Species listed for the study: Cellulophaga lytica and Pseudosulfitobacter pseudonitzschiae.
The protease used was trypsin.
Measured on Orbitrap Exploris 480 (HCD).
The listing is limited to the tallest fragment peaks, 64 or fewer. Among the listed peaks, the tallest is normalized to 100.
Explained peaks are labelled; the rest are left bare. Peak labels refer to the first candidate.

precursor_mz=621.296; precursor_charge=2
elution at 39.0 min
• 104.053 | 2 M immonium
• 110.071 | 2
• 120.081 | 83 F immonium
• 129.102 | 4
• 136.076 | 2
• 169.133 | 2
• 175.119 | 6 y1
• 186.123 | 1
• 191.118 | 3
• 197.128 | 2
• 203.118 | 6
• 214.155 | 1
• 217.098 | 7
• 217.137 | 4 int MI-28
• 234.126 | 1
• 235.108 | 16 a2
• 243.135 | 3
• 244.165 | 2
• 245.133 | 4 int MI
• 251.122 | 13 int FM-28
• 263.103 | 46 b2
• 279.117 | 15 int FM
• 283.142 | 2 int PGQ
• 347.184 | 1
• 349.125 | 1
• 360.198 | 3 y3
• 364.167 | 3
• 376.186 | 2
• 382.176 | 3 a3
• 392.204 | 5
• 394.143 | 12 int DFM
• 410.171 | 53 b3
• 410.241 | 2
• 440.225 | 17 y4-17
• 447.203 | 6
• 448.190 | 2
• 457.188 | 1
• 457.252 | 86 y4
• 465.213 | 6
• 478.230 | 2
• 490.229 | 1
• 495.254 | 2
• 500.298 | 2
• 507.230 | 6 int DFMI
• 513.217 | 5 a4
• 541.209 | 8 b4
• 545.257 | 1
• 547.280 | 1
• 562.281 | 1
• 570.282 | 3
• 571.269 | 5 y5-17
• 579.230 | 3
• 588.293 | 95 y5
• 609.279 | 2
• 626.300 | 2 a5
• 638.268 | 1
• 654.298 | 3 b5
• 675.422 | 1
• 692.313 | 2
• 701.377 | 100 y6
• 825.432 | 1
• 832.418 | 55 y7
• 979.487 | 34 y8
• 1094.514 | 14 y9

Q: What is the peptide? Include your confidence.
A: FDFMIMPGQR - firm, 99%

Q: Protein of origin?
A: Peptidase S9B dipeptidylpeptidase IV domain protein (Celly_3205, F0REK7, Cellulophaga lytica), residues 790 to 799.

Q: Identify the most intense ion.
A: m/z 701.377 is assigned as y6, that is, the last 6 residues (IMPGQR), charge 1+.

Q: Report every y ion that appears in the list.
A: y1, y3, y4, y5, y6, y7, y8 and y9.

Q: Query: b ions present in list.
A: b2, b3, b4 and b5.